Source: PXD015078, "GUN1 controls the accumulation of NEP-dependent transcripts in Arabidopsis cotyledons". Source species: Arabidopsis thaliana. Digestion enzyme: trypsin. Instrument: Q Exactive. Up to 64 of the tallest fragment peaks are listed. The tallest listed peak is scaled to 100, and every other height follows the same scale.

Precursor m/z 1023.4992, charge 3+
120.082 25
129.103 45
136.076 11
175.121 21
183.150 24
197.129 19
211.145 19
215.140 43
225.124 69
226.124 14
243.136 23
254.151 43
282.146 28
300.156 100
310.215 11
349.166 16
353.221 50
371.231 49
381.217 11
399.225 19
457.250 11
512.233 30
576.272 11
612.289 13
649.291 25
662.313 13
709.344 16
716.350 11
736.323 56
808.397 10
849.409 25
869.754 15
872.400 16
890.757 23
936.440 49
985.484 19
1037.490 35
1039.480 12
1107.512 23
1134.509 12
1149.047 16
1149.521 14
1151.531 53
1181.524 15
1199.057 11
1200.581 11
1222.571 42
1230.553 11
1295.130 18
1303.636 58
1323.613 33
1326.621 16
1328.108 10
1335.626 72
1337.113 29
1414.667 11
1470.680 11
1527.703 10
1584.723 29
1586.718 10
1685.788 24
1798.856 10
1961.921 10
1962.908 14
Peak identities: 120.082 is Imm-F | 136.076 is Imm-Y | 175.121 is y1+ | 183.150 is internal PI-CO | 197.129 is internal VP | 211.145 is internal PI | 215.140 is a2+ | 225.124 is b2-H2O+ | 243.136 is b2+ | 254.151 is internal GVP | 282.146 is b3-H2O+ | 300.156 is b3+ | 310.215 is internal VPI | 349.166 is y2+ | 371.231 is a4+ | 381.217 is b4-H2O+ | 399.225 is b4+ | 457.250 is internal PIVM[+15.9949] | 512.233 is y3+ | 576.272 is y9++ | 649.291 is y4+ | 662.313 is y11++ | 736.323 is y5+ | 849.409 is y6+ | 936.440 is y7+ | 1037.490 is y8+ | 1107.512 is y19++ | 1134.509 is y9-NH3+ | 1151.531 is y9+ | 1222.571 is y10+ | 1230.553 is y21++ | 1303.636 is y23-CH4SO++ | 1323.613 is y11+ | 1326.621 is y23-H2O++ | 1335.626 is y23++ | 1470.680 is y12+ | 1527.703 is y13+ | 1584.723 is y14+ | 1685.788 is y15+ | 1798.856 is y16+ | 1961.921 is y17+ | 1962.908 is y17+ M+1
Suggested sequence: ELGVPIVM[+15.9949]HDYLTGGFTANTSLSHYC[+71.0371]R
Assignment confidence: very likely, 90%
Modified residues: oxidation on M8 and propionamide on C26 | Molecular formula: C135H206N36O42S2 | Matched intensity: 76% | Organism: Arabidopsis thaliana